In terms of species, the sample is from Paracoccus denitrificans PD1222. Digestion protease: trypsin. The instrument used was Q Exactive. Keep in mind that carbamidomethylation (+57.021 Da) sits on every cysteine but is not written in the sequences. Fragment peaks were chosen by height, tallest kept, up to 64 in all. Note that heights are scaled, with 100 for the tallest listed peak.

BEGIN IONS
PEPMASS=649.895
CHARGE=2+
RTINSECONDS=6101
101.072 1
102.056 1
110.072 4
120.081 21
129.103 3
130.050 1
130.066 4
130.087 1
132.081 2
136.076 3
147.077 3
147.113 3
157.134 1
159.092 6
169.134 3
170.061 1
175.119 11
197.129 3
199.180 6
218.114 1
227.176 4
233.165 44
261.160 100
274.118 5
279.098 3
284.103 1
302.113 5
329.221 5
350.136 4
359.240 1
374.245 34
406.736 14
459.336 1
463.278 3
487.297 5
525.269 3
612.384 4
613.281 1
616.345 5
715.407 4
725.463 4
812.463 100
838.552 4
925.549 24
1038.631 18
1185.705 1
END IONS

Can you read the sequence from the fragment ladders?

The precursor, m/z 649.895 with charge state 2+, has neutral mass 1297.775 Da.

From the C-terminus, the y series, with water plus one proton (19.018) as its origin:
y1 175.119: +156.101 = R
y3 359.240: +184.121 = tentatively A + L/I, order unknown
y4 487.297: +128.057 = Q
y5 616.345: +129.048 = E
y6 715.407: +99.062 = V
y7 812.463: +97.056 = P
y8 925.549: +113.086 = L/I
y9 1038.631: +113.082 = L/I
y10 1185.705: +147.074 = F
What is left from the last y ion to MH+: 113.08 = L/I

The b-ion series, read from the N-terminus, with a start of 1.007 (one proton):
b2 261.160: +260.153 = tentatively F + L/I, order unknown
b3 374.245: +113.085 = L/I

Putting the steps together: LFLLPVEQ(184.121 Da)R. This is not a full sequence. L = Leu or Ile.

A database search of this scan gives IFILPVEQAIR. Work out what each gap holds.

- AI: calculated 184.121, observed 184.121
Peptide mass: 1297.776 Da (calculated).

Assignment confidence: 99%
Assignments: y7 812.463 | b2 261.160 | a2 233.165 | b3 374.245 | y8 925.549 | imm F 120.081 | y9 1038.631 | y7^2+ 406.736 | y1 175.119 | internal IL-CO 199.180 | y5 616.345 | y4 487.297 | internal IL 227.176 | y6 715.407 | internal PV-CO 169.134 | y8^2+ 463.278 | internal PVEQA 525.269 | internal PV 197.129 | y10 1185.705 | imm E 102.056 | y3 359.240 | imm Q 101.072
Probable co-eluting peptide: YDALILPIAGVR [z=2] - b2 279.098 | b3 350.136 | y6 612.384 | y7 725.463 | y8 838.552